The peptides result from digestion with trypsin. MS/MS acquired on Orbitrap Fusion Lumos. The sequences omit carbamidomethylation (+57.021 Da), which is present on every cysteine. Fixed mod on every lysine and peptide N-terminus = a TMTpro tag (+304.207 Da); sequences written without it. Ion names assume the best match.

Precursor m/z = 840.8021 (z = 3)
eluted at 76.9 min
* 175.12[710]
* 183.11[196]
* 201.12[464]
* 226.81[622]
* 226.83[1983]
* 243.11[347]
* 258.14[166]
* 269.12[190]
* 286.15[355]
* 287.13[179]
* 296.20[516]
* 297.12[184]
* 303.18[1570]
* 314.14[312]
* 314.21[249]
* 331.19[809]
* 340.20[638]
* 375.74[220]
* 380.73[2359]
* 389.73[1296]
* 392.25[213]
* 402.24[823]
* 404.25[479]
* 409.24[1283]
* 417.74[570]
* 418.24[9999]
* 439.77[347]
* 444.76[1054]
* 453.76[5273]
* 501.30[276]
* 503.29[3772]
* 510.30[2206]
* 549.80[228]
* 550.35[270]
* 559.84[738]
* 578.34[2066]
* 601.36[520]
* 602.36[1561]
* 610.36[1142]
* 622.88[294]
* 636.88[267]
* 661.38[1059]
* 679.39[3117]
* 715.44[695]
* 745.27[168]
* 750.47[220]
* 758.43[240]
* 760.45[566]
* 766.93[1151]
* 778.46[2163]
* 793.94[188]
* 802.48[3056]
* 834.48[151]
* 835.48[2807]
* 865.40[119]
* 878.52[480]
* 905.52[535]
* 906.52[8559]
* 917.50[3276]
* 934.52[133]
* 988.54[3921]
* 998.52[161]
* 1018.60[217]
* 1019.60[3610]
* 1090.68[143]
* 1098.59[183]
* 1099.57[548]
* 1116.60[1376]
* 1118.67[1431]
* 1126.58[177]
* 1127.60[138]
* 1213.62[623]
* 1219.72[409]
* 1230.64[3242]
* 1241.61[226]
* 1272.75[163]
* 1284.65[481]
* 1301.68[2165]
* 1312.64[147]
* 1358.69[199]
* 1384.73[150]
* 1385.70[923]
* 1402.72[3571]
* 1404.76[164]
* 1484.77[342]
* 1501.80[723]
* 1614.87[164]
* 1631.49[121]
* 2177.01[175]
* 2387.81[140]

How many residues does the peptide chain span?
Residue count: 22.

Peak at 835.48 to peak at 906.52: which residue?
The residue matching the gap of 71.04 is alanine (A), residue mass 71.04.

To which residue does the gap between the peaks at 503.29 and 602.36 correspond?
A difference of 99.07 is observed; it matches valine (V), residue mass 99.07.

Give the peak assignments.
175.12 y1, 183.11 int VT-H2O, 201.12 int VT, 243.11 int NQ, 258.14 int TVG, 269.12 int TAN-H2O, 286.15 y2-NH3, 287.13 int TAN, 296.20 int LVT-H2O, 303.18 y2, 314.14 int ANQ, 314.21 int LVT, 392.25 b1, 402.24 y3, 503.29 y4, 549.80 y10-H2O++, 550.35 a3, 578.34 b3, 602.36 y5, 661.38 b4-H2O, 679.39 b4, 715.44 y6, 750.47 a5, 760.45 b5-H2O, 778.46 b5, 802.48 y7, 835.48 b6, 878.52 a7, 906.52 b7, 917.50 y8, 988.54 y9, 1019.60 b8, 1090.68 a9, 1098.59 y10-H2O, 1099.57 y10-NH3, 1116.60 y10, 1118.67 b9, 1213.62 y11-NH3, 1219.72 b10, 1230.64 y11, 1272.75 b11-H2O, 1284.65 y12-NH3, 1301.68 y12, 1385.70 y13-NH3, 1402.72 y13, 1484.77 y14-NH3, 1501.80 y14, 1614.87 y15

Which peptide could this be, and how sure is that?
SSVTVGALVTANQADSLVTVQR (confident)